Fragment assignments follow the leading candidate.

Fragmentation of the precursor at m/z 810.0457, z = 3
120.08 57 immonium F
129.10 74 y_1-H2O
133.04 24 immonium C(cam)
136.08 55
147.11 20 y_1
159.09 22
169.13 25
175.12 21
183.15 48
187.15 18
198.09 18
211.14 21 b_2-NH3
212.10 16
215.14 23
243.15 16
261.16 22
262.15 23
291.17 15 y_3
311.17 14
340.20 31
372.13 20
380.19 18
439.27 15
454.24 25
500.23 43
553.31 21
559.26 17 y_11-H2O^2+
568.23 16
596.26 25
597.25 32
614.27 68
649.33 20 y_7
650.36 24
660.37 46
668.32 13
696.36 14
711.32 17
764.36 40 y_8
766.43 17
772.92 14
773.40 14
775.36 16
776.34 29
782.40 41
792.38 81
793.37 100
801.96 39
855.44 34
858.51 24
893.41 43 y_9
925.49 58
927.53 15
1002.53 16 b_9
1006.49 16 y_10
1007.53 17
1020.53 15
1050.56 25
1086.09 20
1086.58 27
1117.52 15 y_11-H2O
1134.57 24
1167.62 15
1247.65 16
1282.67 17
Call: VKDIGNDFLMC(+57.02)EIEN(+0.98)GGMLGSK - 90%
Modified residues: carbamidomethylation on C11 and deamidation on N15; Elemental formula: C102H166N26O36S3; Intensity explained: 21%; Bond coverage: 7 of 21; Measured neutral mass: 2427.115 Da; Order not shown by the fragments: V1-L9, M10-E12, G16-L19, G20-S21

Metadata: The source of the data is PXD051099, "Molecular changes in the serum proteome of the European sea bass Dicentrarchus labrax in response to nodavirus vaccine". The sample material stems from Dicentrarchus labrax. Sample conditions: material: blood serum. Digestion protease: trypsin. The mass spectrometer used for acquisition was Orbitrap Exploris 480.